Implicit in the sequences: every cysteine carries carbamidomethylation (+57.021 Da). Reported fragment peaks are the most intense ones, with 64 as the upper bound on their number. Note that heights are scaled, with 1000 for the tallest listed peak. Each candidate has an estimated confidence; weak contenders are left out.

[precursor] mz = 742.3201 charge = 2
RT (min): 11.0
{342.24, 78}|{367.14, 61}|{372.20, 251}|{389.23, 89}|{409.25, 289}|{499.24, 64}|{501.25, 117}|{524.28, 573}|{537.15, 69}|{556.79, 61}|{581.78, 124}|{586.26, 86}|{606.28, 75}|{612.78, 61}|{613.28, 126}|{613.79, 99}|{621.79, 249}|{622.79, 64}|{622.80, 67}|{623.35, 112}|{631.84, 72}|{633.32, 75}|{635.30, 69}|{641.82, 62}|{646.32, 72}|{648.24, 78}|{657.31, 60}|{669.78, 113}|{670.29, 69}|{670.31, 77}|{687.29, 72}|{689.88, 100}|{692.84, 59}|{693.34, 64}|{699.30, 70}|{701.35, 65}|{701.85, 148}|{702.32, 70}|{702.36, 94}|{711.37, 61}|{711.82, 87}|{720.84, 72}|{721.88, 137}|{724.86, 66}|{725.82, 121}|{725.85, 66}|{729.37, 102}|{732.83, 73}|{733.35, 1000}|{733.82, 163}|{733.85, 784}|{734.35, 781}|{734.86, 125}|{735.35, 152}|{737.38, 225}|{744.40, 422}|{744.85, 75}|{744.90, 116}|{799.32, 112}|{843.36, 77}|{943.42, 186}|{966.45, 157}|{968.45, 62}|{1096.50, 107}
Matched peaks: [(372.20, "b3-NH3"), (389.23, "b3"), (409.25, "y3"), (501.25, "b4-NH3"), (524.28, "y4"), (606.28, "y5-NH3"), (621.79, "y10^2"), (623.35, "y5"), (729.37, "b6-H2O"), (733.35, "precursor-H2O^2"), (737.38, "y6"), (843.36, "b7-H2O"), (943.42, "b8-NH3"), (966.45, "y8")]
Likeliest peptide: QIM[Oxidation]ENDNVDFDK
Estimated confidence: 99%
Elemental formula: C61H94N16O25S | Theoretical neutral mass: 1482.6297 Da | Mass error: -2.7 ppm | Backbone bonds with an ion: 7 of 11 | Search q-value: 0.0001 | Taxon: Saccharomyces cerevisiae | Order taken from the database: Q1-I2, N5-D6, F10-K12

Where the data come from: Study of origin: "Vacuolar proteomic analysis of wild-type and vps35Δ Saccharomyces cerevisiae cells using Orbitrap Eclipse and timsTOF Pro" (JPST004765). The sample was prepared from Saccharomyces cerevisiae. Sample details: strain: BY4741; material: isolated vacuoles; genotype: vps35 deletion; time: stationary phase. Proteolytic enzyme: trypsin. Fragment tolerance: 0.5 m/z.